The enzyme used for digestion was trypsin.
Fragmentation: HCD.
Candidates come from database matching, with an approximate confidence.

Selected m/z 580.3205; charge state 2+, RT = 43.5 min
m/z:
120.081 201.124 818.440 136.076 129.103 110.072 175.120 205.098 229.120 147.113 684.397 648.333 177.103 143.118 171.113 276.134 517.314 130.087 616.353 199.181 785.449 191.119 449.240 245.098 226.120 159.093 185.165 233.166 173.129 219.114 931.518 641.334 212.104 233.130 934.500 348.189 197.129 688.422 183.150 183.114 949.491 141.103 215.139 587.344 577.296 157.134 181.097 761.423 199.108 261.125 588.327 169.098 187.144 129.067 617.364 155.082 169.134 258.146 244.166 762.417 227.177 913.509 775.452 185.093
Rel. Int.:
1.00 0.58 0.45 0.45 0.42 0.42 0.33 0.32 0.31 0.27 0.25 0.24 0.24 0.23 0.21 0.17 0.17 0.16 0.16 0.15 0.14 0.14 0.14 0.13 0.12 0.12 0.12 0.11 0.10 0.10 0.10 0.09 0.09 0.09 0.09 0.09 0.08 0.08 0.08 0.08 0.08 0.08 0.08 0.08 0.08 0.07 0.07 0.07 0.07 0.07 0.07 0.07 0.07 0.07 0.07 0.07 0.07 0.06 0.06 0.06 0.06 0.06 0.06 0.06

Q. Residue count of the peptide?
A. 12 residues long.

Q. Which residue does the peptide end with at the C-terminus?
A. Lysine, K.

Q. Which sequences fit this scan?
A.
1. DLIGLAQTGSGK - 99%

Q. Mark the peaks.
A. {"201.12": "a_2", "818.44": "y_9", "129.10": "y_1-H2O", "229.12": "b_2", "147.11": "y_1", "648.33": "y_7", "130.09": "y_1-NH3", "449.24": "y_5", "931.52": "y_10", "348.19": "y_4", "577.30": "y_6", "761.42": "y_8", "913.51": "y_10-H2O"}

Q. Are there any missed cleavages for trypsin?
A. Missed sites: 0.